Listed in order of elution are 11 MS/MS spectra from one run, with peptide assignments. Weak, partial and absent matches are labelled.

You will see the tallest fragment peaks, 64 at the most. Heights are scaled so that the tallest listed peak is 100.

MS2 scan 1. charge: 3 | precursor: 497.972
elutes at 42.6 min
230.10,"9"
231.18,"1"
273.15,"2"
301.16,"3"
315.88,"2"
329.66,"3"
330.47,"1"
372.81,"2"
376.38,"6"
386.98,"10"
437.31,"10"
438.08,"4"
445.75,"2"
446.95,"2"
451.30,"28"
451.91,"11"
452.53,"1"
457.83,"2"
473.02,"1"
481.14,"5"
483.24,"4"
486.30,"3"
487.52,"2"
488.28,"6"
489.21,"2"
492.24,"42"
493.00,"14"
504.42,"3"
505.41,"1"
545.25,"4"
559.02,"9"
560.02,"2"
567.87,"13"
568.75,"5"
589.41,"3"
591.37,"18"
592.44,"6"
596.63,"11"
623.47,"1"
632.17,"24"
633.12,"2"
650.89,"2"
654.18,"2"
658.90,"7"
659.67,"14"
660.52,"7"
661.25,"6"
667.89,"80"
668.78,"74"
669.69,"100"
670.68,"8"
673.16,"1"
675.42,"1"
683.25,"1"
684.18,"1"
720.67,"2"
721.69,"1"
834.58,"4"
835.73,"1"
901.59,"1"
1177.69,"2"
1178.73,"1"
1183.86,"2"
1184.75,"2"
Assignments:
ion	m/z
y(1) +K[TMT6plex]	376.38
y(2) +Q	504.42
y(3) +S	591.37
y(4) +E	720.67
y(5) +N	834.58
y(6)(2+) +K[TMT6plex]	596.63
b(1) +[TMT6plex]-A	301.16
b(3)(2+) +K[TMT6plex]N	386.98
b(4) +E	901.59
b(4)(2+)	451.30
b(6)(2+) +SQ	559.02
precursor-H2O(3+)	492.24
y(3)+i	592.44
y(4)+i	721.69
y(5)+i	835.73
ID: [TMT6plex]-AK[TMT6plex]NESQK[TMT6plex] (99%)
Explained intensity: 24% | Backbone bonds with an ion: 6 of 6 | Precursor neutral mass: 1490.894 Da

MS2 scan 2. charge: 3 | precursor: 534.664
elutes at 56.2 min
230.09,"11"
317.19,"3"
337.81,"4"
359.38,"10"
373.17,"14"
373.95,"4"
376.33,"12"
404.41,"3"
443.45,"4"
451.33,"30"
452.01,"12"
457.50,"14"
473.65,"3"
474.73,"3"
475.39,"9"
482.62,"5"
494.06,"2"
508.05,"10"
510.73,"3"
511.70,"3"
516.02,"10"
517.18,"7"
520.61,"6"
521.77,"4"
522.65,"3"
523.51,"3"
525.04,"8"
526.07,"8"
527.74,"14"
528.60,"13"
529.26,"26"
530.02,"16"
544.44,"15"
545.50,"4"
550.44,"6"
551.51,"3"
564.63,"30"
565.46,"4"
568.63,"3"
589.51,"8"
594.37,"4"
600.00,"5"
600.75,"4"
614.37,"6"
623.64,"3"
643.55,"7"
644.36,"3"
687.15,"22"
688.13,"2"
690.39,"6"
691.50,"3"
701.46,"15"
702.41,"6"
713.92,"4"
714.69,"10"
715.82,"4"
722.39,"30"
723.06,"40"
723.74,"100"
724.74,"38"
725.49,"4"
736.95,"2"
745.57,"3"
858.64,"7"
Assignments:
ion	m/z
y(1) +K[TMT6plex]	376.33
y(3) +PA	544.44
y(4)(2+) +K[TMT6plex]	451.33
y(5)(2+) +E	516.02
y(6)(2+) +P	564.63
y(7)(2+) +A	600.00
y(8)(2+) +S	643.55
b(1) +[TMT6plex]-S	317.19
b(2) +S	404.41
b(3) +A	475.39
b(5) +PE	701.46
y(1)-NH3	359.38
y(3)+i	545.50
b(5)+i	702.41
ID: [TMT6plex]-SSAPEK[TMT6plex]PAK[TMT6plex] (99%)
Explained intensity: 24% | Backbone bonds with an ion: 7 of 8 | Precursor neutral mass: 1600.970 Da

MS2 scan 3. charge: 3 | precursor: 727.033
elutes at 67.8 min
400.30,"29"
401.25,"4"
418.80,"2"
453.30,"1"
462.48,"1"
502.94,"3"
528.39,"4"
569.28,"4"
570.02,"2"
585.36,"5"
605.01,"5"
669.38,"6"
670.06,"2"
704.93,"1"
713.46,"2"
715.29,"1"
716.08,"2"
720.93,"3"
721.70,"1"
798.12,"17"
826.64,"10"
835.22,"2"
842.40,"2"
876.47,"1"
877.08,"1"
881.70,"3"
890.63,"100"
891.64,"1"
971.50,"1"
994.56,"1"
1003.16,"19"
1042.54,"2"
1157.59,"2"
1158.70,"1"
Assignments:
ion	m/z
y(3) +PQR	400.30
y(4) +Q	528.39
y(5) +G	585.36
y(6) +Q	713.46
y(7) +E	842.40
y(8) +E	971.50
y(9) +A	1042.54
y(10) +D	1157.59
b(5)(2+)	418.80
b(8)(2+) +SVD	569.28
b(9)(2+) +A	605.01
b(10)(2+) +E	669.38
b(12)(2+) +EQ	798.12
b(13)(2+) +G	826.64
b(14)(2+) +Q	890.63
b(16)(2+) +PQ	1003.16
b(14)-H2O(2+)	881.70
y(3)+i	401.25
y(10)+i	1158.70
ID: [TMT6plex]-IQHVESVDAEEQGQPQR (99%)
Explained intensity: 90% | Backbone bonds with an ion: 10 of 16 | Precursor neutral mass: 2178.077 Da

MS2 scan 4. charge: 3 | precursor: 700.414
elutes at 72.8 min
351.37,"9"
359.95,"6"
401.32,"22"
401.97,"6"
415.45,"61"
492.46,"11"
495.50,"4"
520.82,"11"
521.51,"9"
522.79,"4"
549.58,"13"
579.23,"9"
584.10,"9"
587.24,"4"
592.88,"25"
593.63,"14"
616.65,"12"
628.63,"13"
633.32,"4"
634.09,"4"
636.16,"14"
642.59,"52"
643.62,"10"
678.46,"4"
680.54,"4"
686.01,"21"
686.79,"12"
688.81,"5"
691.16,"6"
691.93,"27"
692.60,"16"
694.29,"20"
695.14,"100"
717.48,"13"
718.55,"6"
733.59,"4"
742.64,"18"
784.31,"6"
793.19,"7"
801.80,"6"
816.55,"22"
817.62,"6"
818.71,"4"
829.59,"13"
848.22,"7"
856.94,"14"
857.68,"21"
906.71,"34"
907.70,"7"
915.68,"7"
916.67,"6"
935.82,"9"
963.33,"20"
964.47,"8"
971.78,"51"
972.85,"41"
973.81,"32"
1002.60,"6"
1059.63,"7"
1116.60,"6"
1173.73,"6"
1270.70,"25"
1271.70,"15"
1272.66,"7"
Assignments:
ion	m/z
y(5)	616.65
y(6) +T	717.48
y(7) +V	816.55
y(8) +V	915.68
y(9) +S	1002.60
y(10) +G	1059.63
y(11) +G	1116.60
y(12) +G	1173.73
y(13) +P	1270.70
y(13)(2+)	636.16
b(2)(2+) +[TMT6plex]-K[TMT6plex]N	351.37
b(3) +Q	829.59
b(3)(2+)	415.45
b(5)(2+) +PG	492.46
b(6)(2+) +G	520.82
b(7)(2+) +G	549.58
b(8)(2+) +S	592.88
b(9)(2+) +V	642.59
b(10)(2+) +V	691.93
b(11)(2+) +T	742.64
b(12)(2+) +T	793.19
b(13)(2+) +Q	856.94
b(14)(2+) +V	906.71
b(15)(2+) +I	963.33
b(8)-H2O(2+)	584.10
b(11)-H2O(2+)	733.59
b(13)-H2O(2+)	848.22
y(6)+i	718.55
y(7)+i	817.62
y(13)+i	1271.70
ID: [TMT6plex]-K[TMT6plex]NQPGGGSVVTTQVIR (99%)
Explained intensity: 49% | Backbone bonds with an ion: 14 of 15 | Precursor neutral mass: 2098.220 Da

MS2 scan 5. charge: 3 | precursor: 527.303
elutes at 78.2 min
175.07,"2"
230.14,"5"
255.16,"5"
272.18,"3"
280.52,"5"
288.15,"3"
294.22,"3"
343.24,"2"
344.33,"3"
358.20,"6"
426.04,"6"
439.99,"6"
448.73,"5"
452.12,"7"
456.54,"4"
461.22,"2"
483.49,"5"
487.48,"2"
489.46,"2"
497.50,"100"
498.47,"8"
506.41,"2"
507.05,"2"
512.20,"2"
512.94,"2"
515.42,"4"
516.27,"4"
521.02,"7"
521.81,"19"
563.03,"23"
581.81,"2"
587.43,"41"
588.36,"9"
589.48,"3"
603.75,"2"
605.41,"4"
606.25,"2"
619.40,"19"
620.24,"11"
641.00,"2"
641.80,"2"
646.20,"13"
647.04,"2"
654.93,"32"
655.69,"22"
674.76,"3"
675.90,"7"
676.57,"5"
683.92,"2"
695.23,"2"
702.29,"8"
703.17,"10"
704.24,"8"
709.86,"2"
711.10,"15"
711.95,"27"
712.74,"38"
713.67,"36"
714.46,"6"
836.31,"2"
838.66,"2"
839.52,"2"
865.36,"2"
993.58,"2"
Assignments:
ion	m/z
y(2) +PR	272.18
y(3) +A	343.24
y(6) +DML	702.29
y(7) +Y	865.36
b(5)(2+)	563.03
b(6)(2+) +L	619.40
b(7)(2+) +A	654.93
b(8)(2+) +P	703.17
y(2)-NH3	255.16
b(4)(2+) or y(8)(2+)	497.50
b(1) or y(5)	587.43
ID: [TMT6plex]-K[TMT6plex]QYDMLAPR (99%)
Explained intensity: 41% | Backbone bonds with an ion: 6 of 8 | Precursor neutral mass: 1578.887 Da

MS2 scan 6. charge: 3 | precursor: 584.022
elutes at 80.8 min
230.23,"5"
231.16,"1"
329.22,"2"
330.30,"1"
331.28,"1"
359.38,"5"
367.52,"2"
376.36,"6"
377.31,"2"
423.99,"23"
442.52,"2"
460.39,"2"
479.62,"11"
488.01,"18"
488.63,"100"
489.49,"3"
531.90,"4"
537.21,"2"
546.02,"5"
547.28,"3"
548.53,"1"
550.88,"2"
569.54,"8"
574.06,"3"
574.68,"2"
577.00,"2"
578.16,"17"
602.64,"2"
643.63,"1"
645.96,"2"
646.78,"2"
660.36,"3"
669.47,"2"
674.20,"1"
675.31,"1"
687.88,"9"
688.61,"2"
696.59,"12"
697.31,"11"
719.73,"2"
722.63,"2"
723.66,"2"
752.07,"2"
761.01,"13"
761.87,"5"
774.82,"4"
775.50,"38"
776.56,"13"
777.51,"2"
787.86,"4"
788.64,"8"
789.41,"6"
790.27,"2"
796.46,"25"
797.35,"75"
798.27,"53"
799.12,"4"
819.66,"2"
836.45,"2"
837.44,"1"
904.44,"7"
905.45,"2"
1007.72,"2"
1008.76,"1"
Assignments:
ion	m/z
y(1) +K[TMT6plex]	376.36
y(2)(2+) +K[TMT6plex]	367.52
y(3)(2+) +I	423.99
y(4)(2+) +E	488.63
y(5)(2+) +D	546.02
y(6)(2+) +L	602.64
y(7)(2+) +S	645.96
y(8)(2+) +T	696.59
b(3) +[TMT6plex]-ETS	547.28
b(4) +L	660.36
b(5) +D	775.50
b(6) +E	904.44
y(4)-H2O(2+)	479.62
precursor-H2O(3+)	578.16
y(1)+i	377.31
b(5)+i	776.56
b(6)+i	905.45
ID: [TMT6plex]-ETSLDEIK[TMT6plex]K[TMT6plex] (99%)
Explained intensity: 45% | Backbone bonds with an ion: 8 of 8 | Precursor neutral mass: 1749.044 Da

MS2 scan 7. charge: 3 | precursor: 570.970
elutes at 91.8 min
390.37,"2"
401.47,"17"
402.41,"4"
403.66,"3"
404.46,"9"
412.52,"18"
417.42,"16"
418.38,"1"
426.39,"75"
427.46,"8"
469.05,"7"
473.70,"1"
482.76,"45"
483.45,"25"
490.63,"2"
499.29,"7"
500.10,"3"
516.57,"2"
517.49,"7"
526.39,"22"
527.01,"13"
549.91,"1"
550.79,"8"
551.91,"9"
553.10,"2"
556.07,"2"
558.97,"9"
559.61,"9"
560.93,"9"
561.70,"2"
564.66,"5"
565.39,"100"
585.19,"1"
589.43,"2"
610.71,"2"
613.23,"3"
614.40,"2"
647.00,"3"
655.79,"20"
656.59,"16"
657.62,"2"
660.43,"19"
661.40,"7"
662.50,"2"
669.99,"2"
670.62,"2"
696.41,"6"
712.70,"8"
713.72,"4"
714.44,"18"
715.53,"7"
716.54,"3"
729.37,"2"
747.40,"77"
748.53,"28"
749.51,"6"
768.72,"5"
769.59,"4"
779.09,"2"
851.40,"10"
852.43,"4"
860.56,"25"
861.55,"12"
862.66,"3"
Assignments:
ion	m/z
y(3) +LLR	401.47
y(6) +SGD	660.43
y(7) +S	747.40
y(8) +L	860.56
b(4)	714.44
b(5) +H	851.40
b(5)(2+)	426.39
b(6)(2+) +L	482.76
b(7)(2+) +S	526.39
b(10)(2+) +SGD	655.79
b(11)(2+) +L	712.70
b(4)-H2O	696.41
b(8)-H2O(2+)	560.93
precursor-H2O(3+)	565.39
y(3)+i	402.41
y(6)+i	661.40
b(4)+i	715.53
y(7)+i	748.53
b(5)+i	852.43
y(8)+i	861.55
ID: [TMT6plex]-YGYTHLSSGDLLR (99%)
Explained intensity: 68% | Backbone bonds with an ion: 6 of 12 | Precursor neutral mass: 1709.888 Da

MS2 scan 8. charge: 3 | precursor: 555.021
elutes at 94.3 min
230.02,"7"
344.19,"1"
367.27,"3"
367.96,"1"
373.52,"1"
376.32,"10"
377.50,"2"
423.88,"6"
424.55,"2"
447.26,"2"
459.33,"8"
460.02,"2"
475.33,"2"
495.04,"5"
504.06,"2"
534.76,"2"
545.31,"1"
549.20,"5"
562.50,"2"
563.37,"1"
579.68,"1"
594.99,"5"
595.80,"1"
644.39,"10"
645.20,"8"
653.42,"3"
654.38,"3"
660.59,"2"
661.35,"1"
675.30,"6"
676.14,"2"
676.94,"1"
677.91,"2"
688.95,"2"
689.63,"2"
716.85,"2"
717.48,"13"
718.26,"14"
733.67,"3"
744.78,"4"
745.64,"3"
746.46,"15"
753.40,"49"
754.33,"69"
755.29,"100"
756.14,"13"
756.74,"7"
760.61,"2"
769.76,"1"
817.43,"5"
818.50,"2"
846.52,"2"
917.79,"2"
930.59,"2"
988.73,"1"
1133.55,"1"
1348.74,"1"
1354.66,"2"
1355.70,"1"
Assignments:
ion	m/z
y(1) +K[TMT6plex]	376.32
y(2) +K[TMT6plex]	733.67
y(2)(2+)	367.27
y(3) +L	846.52
y(3)(2+)	423.88
y(4)(2+) +A	459.33
y(5) +A	988.73
y(5)(2+)	495.04
y(7)(2+) +SL	594.99
y(9)(2+) +GM	688.95
b(3) +[TMT6plex]-GGM	475.33
b(5) +SL	675.30
b(6) +A	746.46
b(7) +A	817.43
b(8) +L	930.59
b(9)(2+) +K[TMT6plex]	644.39
precursor-H2O(3+)	549.20
y(1)+i	377.50
b(5)+i	676.14
b(7)+i	818.50
ID: [TMT6plex]-GGMSLAALK[TMT6plex]K[TMT6plex] (99%)
Explained intensity: 23% | Backbone bonds with an ion: 7 of 9 | Precursor neutral mass: 1662.041 Da

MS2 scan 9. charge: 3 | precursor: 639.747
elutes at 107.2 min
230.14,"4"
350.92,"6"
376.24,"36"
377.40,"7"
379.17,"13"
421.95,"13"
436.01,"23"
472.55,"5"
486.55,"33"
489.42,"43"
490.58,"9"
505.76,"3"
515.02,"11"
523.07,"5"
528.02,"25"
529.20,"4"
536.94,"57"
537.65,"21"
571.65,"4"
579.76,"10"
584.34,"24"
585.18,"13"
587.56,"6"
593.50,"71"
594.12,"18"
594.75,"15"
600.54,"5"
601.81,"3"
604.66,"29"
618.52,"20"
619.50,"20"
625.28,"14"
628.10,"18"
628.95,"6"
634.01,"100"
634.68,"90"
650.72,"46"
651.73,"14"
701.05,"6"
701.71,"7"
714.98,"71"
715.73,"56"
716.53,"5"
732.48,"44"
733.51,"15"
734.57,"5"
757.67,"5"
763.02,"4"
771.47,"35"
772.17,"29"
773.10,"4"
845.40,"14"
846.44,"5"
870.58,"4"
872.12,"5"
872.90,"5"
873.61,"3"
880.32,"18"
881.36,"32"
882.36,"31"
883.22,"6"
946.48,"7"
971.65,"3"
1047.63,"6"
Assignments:
ion	m/z
y(1) +K[TMT6plex]	376.24
y(2) +L	489.42
y(3) +E	618.52
y(4) +N	732.48
y(5) +L	845.40
y(6) +T	946.48
y(7) +T	1047.63
b(1) +[TMT6plex]-K[TMT6plex]	587.56
b(2)(2+) +L	350.92
b(3) +G	757.67
b(3)(2+)	379.17
b(4) +I	870.58
b(4)(2+)	436.01
b(5) +T	971.65
b(5)(2+)	486.55
b(6)(2+) +T	536.94
b(7)(2+) +L	593.50
b(8)(2+) +N	650.72
b(9)(2+) +E	714.98
b(10)(2+) +L	771.47
b(6)-H2O(2+)	528.02
b(7)-H2O(2+)	584.34
precursor-H2O(3+)	634.01
y(1)+i	377.40
y(2)+i	490.58
y(4)+i	733.51
y(5)+i	846.44
ID: [TMT6plex]-K[TMT6plex]LGITTLNELK[TMT6plex] (99%)
Explained intensity: 57% | Backbone bonds with an ion: 10 of 10 | Precursor neutral mass: 1916.219 Da

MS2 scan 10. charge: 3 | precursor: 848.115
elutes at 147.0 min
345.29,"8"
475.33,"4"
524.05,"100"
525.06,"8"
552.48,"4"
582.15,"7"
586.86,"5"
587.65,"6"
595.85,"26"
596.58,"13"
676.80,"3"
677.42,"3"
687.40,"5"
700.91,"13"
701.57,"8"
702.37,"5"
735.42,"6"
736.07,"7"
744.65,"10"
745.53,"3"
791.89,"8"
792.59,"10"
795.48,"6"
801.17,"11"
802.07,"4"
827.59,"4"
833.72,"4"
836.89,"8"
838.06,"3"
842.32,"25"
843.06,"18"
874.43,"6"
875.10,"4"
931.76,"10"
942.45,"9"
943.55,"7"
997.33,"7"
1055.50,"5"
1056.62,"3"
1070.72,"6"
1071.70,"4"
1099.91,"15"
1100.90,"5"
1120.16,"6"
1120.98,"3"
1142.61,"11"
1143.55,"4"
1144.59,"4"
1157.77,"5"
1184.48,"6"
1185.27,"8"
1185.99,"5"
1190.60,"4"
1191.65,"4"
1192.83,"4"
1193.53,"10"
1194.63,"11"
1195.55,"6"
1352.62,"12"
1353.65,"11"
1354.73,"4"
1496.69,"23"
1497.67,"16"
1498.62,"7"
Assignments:
ion	m/z
y(6)	795.48
y(7) +F	942.45
y(8) +L	1055.50
y(9) +S	1142.61
y(11) +PL	1352.62
y(11)(2+)	676.80
y(13) +GS	1496.69
y(17)(2+)	1099.91
b(1) +[TMT6plex]-D	345.29
b(5)(2+)	524.05
b(6)(2+) +G	552.48
b(7) +S	1190.60
b(7)(2+)	595.85
b(9)(2+) +PL	700.91
b(10)(2+) +S	744.65
b(11)(2+) +L	801.17
b(12)(2+) +F	874.43
b(14)(2+) +NM	997.33
b(15)(2+) +F	1070.72
b(16)(2+) +V	1120.16
b(11)-H2O(2+)	791.89
b(13)(2+) or b(4)	931.76
precursor-H2O(3+)	842.32
y(8)+i	1056.62
y(9)+i	1143.55
b(7)+i	1191.65
y(11)+i	1353.65
y(13)+i	1497.67
ID: [TMT6plex]-DK[TMT6plex]QTDGSPLSLFNMFVER (99%)
Explained intensity: 62% | Backbone bonds with an ion: 11 of 17 | Precursor neutral mass: 2541.323 Da

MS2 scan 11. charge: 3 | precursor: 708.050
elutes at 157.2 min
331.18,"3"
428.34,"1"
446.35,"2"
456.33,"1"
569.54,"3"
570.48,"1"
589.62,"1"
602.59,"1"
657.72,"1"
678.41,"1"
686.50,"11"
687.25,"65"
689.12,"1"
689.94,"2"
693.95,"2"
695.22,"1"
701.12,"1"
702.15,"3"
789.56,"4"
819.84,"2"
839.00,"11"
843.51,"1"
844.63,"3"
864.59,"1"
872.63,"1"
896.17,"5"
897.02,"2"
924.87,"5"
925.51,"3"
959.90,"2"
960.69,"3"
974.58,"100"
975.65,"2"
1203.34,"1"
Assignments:
ion	m/z
y(3) +GVR	331.18
y(4) +D	446.35
b(12)(2+)	789.56
b(13)(2+) +V	839.00
b(15)(2+) +DG	924.87
b(16)(2+) +V	974.58
b(6)-H2O	844.63
precursor-H2O(3+)	702.15
ID: [TMT6plex]-LGFSEVELVQM[Oxidation]VVDGVR (60%)
Precursor neutral mass: 2121.128 Da

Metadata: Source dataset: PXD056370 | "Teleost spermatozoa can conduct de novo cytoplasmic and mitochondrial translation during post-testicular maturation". The biological source of the sample is Sparus aurata. The digest was prepared with trypsin. Fragmented using CID. Fragment m/z values are accurate only to about 0.5.